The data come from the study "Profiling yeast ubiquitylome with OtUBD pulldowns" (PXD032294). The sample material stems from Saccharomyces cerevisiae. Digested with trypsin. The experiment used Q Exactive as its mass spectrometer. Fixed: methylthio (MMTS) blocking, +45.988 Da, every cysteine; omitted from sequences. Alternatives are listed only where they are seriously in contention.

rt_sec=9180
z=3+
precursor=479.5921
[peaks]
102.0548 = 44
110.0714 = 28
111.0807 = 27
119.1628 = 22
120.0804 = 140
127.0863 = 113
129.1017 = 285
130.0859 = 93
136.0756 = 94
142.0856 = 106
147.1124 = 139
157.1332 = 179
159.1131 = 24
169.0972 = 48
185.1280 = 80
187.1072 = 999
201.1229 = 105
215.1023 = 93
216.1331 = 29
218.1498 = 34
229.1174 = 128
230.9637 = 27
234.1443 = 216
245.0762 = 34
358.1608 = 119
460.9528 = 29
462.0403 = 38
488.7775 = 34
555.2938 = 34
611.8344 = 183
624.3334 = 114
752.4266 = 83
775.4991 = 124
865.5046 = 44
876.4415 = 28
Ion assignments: y1 +K at 147.1124; y2 +S at 234.1443; y5 +NYI at 624.3334; y6 +K at 752.4266; y7 +L at 865.5046; y9^2+ +DE at 555.2938; y10^2+ +L at 611.8344; b2 +DV at 215.1023; y1-H2O at 129.1017; y1-NH3 at 130.0859; y2-H2O at 216.1331; y8-H2O^2+ at 488.7775; a2 at 187.1072; internal IS at 201.1229; internal LD at 229.1174; internal DE at 245.0762; internal LDE at 358.1608; immonium E at 102.0548; immonium Y at 136.0756
Proposed sequence: DVLDELKNYISK
Certainty: 0.99
Chemical formula: C64H105N15O22
Calculated mass: 1435.7559 Da
Cleavages seen: 7 of 11
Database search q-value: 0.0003
Source protein: Eukaryotic translation initiation factor 2 subunit alpha (SUI2, P20459)
Neutral mass: 1435.754 Da